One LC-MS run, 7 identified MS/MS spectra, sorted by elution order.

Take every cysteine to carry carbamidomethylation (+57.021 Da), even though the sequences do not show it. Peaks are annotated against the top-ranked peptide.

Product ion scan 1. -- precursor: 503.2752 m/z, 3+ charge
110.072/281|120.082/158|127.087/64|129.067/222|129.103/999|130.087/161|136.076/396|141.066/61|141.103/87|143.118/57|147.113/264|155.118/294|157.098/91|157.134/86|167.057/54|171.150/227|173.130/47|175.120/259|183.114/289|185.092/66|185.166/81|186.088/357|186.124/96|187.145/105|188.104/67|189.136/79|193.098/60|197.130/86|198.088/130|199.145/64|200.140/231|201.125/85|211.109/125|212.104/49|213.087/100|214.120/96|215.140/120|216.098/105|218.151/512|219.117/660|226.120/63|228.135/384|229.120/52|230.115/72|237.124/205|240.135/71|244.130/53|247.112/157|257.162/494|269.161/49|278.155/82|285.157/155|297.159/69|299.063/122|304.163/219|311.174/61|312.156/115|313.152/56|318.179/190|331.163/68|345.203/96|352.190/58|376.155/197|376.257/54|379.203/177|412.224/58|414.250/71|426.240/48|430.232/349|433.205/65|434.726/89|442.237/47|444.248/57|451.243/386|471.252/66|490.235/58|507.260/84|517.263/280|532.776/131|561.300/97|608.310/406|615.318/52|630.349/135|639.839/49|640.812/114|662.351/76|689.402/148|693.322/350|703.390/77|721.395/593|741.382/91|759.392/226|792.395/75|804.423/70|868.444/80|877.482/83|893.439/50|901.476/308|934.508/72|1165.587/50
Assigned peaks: [(136.076, "immonium Y"), (451.243, "y7²⁺"), (228.135, "b2"), (901.476, "y7"), (175.120, "y1"), (200.140, "a2"), (304.163, "y2"), (689.402, "y5"), (532.776, "y8²⁺"), (211.109, "b2-NH3"), (561.300, "y4"), (345.203, "y5²⁺"), (804.423, "y6"), (433.205, "y3"), (1165.587, "y9"), (639.839, "y10²⁺"), (442.237, "y7-H2O²⁺")]
Peptide call: LNITYPDKKEER selected as M+2 (confidence 99%)
Intensity explained: 20%

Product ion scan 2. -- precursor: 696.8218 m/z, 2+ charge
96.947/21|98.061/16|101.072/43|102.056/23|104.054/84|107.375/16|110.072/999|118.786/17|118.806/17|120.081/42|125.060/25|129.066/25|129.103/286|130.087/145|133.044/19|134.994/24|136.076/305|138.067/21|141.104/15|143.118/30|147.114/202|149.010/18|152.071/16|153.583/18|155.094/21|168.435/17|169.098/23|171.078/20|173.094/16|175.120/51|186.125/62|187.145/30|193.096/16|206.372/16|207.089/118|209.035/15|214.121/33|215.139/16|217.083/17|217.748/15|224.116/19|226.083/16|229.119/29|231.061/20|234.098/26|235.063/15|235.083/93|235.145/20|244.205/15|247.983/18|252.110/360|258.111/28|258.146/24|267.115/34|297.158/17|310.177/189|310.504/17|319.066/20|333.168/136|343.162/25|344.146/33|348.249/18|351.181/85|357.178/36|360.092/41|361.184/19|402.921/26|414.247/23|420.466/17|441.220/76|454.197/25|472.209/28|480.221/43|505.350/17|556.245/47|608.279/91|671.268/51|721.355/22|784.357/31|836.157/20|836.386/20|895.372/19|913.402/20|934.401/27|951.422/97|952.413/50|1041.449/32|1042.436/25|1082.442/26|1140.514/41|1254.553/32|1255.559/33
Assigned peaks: [(110.072, "immonium H"), (252.110, "b2"), (136.076, "immonium Y"), (129.103, "y1-H2O"), (147.114, "y1"), (310.177, "y2"), (130.087, "y1-NH3"), (333.168, "b3-H2O"), (951.422, "b8"), (235.083, "b2-NH3"), (608.279, "b5"), (351.181, "b3"), (104.054, "immonium M"), (441.220, "y3"), (186.125, "int(NV-CO)"), (671.268, "y5"), (556.245, "y4"), (480.221, "b4"), (101.072, "immonium Q"), (1140.514, "y9"), (357.178, "int(VEQ)"), (344.146, "int(IDD)"), (214.121, "int(NV)"), (1255.559, "y10 iso1"), (1041.449, "y8"), (1254.553, "y10"), (784.357, "y6"), (229.119, "int(VE)"), (258.111, "int(EQ)"), (934.401, "b8-NH3"), (234.098, "b2-H2O"), (1082.442, "b9"), (343.162, "int(NVE)"), (102.056, "immonium E"), (721.355, "b6"), (231.061, "int(DD)"), (836.386, "b7"), (224.116, "a2"), (895.372, "y7-NH3"), (361.184, "b6²⁺")]
Peptide call: HNVEQIDDMYK selected as M+1 (confidence 99%)
Intensity explained: 76%

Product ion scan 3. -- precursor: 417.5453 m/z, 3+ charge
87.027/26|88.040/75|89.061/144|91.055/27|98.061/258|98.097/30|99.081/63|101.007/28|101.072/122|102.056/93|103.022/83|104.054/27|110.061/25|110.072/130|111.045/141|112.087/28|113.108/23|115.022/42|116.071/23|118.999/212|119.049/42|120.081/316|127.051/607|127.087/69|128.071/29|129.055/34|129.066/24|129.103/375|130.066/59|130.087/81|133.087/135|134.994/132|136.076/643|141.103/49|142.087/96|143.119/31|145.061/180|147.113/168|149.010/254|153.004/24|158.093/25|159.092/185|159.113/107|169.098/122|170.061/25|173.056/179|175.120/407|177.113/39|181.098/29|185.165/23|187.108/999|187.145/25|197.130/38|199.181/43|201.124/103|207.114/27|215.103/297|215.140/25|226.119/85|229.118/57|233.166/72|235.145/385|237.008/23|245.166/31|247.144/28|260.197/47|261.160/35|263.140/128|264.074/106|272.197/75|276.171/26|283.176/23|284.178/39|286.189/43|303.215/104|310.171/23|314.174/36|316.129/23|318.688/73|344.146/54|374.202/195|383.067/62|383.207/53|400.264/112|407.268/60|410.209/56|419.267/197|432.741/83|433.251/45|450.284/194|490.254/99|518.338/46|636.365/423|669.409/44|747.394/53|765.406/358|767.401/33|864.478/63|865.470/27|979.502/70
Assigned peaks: [(636.365, "y4"), (175.120, "y1"), (765.406, "y5"), (120.081, "immonium F"), (374.202, "y5-H2O²⁺"), (450.284, "y3"), (159.092, "immonium W"), (145.061, "a2"), (173.056, "b2"), (303.215, "y2"), (490.254, "y7²⁺"), (102.056, "immonium E"), (432.741, "y6²⁺"), (88.040, "immonium D"), (318.688, "y4²⁺"), (979.502, "y7"), (864.478, "y6"), (344.146, "int(DVE)"), (747.394, "y5-H2O"), (383.207, "y5²⁺"), (286.189, "y2-NH3"), (314.174, "int(VDV)"), (112.087, "immonium R-NH3"), (158.093, "y1-NH3"), (310.171, "y4-NH3²⁺")]
Peptide call: GDVDVEWFKR (confidence 99%)
Precursor error: +3.9 ppm
Intensity explained: 30%

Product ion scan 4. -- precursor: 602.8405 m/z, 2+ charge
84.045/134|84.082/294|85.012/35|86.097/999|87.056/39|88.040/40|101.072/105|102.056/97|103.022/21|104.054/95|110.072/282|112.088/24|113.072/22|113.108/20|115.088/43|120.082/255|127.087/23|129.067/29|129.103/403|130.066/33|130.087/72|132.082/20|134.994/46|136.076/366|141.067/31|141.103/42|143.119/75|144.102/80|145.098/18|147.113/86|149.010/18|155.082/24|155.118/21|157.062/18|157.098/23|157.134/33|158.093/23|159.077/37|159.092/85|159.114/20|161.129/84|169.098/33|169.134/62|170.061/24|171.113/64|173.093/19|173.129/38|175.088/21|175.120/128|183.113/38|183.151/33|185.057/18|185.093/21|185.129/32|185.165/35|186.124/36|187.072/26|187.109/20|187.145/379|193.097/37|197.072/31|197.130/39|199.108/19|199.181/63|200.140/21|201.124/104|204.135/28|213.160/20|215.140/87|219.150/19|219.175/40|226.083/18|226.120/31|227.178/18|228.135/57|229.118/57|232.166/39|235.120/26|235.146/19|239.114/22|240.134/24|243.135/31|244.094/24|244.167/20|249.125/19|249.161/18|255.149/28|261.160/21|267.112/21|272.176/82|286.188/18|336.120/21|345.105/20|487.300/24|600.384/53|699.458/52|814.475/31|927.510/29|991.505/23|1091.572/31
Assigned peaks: [(86.097, "immonium L/I"), (136.076, "immonium Y"), (175.120, "y1"), (143.119, "a2"), (171.113, "b2"), (228.135, "b3"), (600.384, "y5"), (699.458, "y6"), (88.040, "immonium D"), (87.056, "immonium N"), (814.475, "y7"), (487.300, "y4"), (112.088, "immonium R-NH3"), (158.093, "y1-NH3"), (336.120, "int(GYD)"), (200.140, "a3")]
Peptide call: LGGYDVLVNVR (confidence 90%)
Precursor error: +4.4 ppm
Intensity explained: 30%

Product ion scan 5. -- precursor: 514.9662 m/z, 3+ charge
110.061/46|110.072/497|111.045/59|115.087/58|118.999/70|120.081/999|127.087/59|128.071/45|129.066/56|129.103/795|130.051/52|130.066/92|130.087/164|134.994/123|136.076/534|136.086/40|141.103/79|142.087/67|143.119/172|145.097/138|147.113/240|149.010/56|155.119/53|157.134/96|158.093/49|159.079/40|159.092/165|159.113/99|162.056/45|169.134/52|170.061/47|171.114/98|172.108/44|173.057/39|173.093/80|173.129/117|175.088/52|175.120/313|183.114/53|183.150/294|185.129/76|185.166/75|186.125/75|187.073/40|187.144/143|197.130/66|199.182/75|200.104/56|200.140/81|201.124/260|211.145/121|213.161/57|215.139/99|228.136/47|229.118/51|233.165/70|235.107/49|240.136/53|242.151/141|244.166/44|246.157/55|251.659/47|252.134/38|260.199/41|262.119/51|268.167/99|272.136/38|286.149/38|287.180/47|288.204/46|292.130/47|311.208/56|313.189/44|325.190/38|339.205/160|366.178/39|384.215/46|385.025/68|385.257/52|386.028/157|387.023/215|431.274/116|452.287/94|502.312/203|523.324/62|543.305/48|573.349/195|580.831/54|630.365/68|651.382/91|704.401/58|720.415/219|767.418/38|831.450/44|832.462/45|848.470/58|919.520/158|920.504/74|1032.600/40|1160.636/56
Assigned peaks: [(120.081, "immonium F"), (175.120, "y1"), (720.415, "y7"), (502.312, "y5"), (573.349, "y6"), (339.205, "int(PLGA)"), (919.520, "y9"), (242.151, "a3"), (145.097, "a2"), (431.274, "y4"), (268.167, "int(PLG)"), (452.287, "int(PLGAI)"), (173.093, "b2"), (523.324, "int(PLGAIA)"), (848.470, "y8"), (200.104, "int(AAG)"), (580.831, "y12²⁺"), (158.093, "y1-NH3"), (287.180, "y6²⁺"), (251.659, "y5²⁺"), (831.450, "y8-NH3"), (313.189, "int(IAQ)"), (1032.600, "y10"), (252.134, "b3-H2O")]
Peptide call: ATPLGAIAQFAAGGK[Methyl]R (confidence 85%)
Precursor error: +5.8 ppm
Intensity explained: 31%

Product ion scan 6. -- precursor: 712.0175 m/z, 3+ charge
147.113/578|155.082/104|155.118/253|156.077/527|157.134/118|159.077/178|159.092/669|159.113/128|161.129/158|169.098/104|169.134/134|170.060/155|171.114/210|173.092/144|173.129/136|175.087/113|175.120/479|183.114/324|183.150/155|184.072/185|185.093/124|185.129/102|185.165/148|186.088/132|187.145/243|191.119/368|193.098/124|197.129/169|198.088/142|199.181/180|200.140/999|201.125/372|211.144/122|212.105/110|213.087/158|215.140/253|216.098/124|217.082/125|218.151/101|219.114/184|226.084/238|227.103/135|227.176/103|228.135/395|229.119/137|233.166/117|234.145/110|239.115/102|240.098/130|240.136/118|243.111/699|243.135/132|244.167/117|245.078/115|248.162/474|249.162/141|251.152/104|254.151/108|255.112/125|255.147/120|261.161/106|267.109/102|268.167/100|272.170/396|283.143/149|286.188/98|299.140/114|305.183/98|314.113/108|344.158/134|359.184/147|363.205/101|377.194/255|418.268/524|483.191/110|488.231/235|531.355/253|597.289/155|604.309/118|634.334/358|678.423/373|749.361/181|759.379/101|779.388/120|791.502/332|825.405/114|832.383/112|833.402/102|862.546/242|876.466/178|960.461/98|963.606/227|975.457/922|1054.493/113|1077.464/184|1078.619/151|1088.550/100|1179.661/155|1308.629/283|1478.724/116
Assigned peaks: [(200.140, "a2"), (975.457, "y7"), (159.092, "immonium W"), (175.120, "y1"), (228.135, "b2"), (634.334, "y4"), (1308.629, "y10"), (377.194, "y2"), (488.231, "y7²⁺"), (749.361, "y5"), (359.184, "y2-H2O"), (1478.724, "y12"), (1088.550, "y8")]
Peptide call: NINQWAVGYIPEDKEW[Oxidation]R (confidence 90%)
Precursor error: +1.3 ppm
Intensity explained: 25%

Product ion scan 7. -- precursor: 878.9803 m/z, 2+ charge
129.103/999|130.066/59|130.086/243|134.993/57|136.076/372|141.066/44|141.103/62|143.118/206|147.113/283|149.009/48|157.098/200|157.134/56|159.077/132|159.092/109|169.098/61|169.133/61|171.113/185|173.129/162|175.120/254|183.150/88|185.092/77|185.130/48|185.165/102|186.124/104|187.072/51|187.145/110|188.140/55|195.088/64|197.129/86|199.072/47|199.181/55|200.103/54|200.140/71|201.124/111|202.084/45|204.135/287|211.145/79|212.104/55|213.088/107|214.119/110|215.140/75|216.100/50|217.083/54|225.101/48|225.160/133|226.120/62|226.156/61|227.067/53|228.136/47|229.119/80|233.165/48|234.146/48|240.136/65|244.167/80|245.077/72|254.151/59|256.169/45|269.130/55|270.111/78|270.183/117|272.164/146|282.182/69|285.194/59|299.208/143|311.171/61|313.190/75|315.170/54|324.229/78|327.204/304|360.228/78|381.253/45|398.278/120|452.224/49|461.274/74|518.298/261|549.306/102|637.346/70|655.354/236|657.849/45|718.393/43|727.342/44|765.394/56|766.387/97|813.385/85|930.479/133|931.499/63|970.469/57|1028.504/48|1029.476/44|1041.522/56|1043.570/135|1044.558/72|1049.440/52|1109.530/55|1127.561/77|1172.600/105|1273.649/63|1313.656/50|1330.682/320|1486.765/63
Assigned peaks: [(129.103, "a2"), (1330.682, "y13"), (327.204, "b4"), (204.135, "y2"), (147.113, "y1"), (518.298, "y6"), (130.086, "y1-NH3"), (655.354, "y7"), (157.098, "b2"), (299.208, "a4"), (1043.570, "y10"), (930.479, "y9"), (270.183, "b3"), (214.119, "int(GVG)"), (1172.600, "y11"), (186.124, "y2-H2O"), (766.387, "y8-NH3"), (360.228, "y4"), (461.274, "y5"), (637.346, "y7-H2O"), (1273.649, "y12"), (1486.765, "y15"), (285.194, "y3-H2O"), (765.394, "y8-H2O"), (315.170, "int(GVGT)"), (1313.656, "y13-NH3"), (216.100, "int(GTG)")]
Peptide call: GVLGVGTELFQHGTGVGK selected as M+1 (confidence 99%)
Intensity explained: 45%

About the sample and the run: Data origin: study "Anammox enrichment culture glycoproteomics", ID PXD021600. Species listed for the study: Candidatus Kuenenia stuttgartensis and Candidatus Brocadia sapporoensis. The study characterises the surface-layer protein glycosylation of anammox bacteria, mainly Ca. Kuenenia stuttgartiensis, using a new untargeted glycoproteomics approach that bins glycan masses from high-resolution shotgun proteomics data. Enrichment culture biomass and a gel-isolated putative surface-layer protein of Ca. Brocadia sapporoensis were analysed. The sample: material: enrichment culture biomass. The enzyme used for digestion was trypsin. How were the spectra acquired? On Q Exactive, using HCD.